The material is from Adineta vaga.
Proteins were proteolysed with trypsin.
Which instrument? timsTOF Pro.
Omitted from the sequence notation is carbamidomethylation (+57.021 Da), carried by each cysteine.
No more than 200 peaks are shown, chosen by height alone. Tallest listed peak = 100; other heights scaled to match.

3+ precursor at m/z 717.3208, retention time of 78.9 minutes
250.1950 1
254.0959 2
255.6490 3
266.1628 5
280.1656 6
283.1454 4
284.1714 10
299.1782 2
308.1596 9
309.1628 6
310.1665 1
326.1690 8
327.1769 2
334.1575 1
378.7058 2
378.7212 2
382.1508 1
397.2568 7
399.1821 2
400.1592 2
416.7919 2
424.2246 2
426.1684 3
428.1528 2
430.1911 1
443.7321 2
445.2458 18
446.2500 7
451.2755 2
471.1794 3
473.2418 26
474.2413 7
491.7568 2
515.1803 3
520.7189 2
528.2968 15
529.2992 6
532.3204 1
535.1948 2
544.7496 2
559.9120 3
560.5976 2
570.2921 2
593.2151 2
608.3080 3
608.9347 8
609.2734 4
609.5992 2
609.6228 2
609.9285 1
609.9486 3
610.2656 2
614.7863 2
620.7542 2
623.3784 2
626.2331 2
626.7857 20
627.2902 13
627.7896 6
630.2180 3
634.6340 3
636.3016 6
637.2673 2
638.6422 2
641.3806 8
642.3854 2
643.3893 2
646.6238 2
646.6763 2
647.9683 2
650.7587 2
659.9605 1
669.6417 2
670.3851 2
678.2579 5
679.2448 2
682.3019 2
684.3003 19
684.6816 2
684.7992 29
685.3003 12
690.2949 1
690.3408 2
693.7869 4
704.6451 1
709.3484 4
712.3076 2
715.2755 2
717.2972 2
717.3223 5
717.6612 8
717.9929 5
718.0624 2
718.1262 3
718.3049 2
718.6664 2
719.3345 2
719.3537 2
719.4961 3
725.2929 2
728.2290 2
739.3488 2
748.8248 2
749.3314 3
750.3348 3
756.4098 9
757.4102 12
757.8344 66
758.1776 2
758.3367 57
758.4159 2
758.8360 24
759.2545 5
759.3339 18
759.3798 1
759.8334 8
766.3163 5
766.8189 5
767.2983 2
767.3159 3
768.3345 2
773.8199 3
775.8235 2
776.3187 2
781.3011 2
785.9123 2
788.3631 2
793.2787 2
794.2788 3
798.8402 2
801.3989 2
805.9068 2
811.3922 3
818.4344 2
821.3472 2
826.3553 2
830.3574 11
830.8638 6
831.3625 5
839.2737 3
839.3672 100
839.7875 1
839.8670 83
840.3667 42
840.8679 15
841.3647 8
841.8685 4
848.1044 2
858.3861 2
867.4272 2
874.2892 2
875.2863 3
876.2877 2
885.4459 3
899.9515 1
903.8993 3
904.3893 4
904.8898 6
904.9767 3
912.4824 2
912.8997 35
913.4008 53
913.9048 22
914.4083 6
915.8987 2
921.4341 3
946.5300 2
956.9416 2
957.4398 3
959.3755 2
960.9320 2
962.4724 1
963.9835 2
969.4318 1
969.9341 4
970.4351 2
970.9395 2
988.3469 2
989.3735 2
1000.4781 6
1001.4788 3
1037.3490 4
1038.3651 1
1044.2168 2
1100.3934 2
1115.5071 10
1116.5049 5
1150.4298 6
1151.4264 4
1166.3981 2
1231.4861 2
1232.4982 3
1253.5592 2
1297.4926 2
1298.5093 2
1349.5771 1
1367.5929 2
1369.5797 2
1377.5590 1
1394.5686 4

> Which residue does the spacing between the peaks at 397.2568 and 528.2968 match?
A residue mass of 131.0405, that of methionine (M), matches the observed gap of 131.0400.

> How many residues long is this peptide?
17 amino acid residues.

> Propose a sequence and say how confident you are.
[Gln->pyro-Glu]-QTLFYFDHDDEDIMLHK, 99%

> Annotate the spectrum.
284.17 is y2 | 397.26 is y3 | 528.30 is y4 | 641.38 is y5 | 756.41 is y6 | 378.71 is y6²⁺ | 885.45 is y7 | 1000.48 is y8 | 1115.51 is y9 | 626.79 is y10²⁺ | 1367.59 is y11 | 684.30 is y11²⁺ | 757.83 is y12²⁺ | 839.37 is y13²⁺ | 912.90 is y14²⁺ | 608.93 is y14³⁺ | 969.43 is y15²⁺ | 326.17 is b3 | 473.24 is b4 | 636.30 is b5 | 1394.57 is b11 | 266.16 is y2-H2O | 1349.58 is y11-H2O | 748.82 is y12-H2O²⁺ | 830.36 is y13-H2O²⁺ | 903.90 is y14-H2O²⁺ | 904.39 is y14-NH3²⁺ | 960.93 is y15-NH3²⁺ | 308.16 is b3-H2O | 445.25 is a4 | 608.31 is a5 | 717.32 is prec³⁺ | 400.16 is FDH internal | 424.22 is LFY internal | 426.17 is YFD internal | 446.25 is a4+i | 474.24 is b4+i | 529.30 is y4+i | 609.27 is y14³⁺+i | 627.29 is y10²⁺+i | 627.79 is y10²⁺+2i | 642.39 is y5+i | 684.80 is y11²⁺+i | 685.30 is y11²⁺+2i | 717.66 is prec³⁺+i | 717.99 is prec³⁺+2i | 758.34 is y12²⁺+i | 758.84 is y12²⁺+2i | 759.33 is y12²⁺+3i | 830.86 is y13-H2O²⁺+i | 831.36 is y13-H2O²⁺+2i | 839.87 is y13²⁺+i | 840.37 is y13²⁺+2i | 840.87 is y13²⁺+3i | 904.89 is y14-NH3²⁺+i | 913.40 is y14²⁺+i | 913.90 is y14²⁺+2i | 914.41 is y14²⁺+3i | 1001.48 is y8+i | 1116.50 is y9+i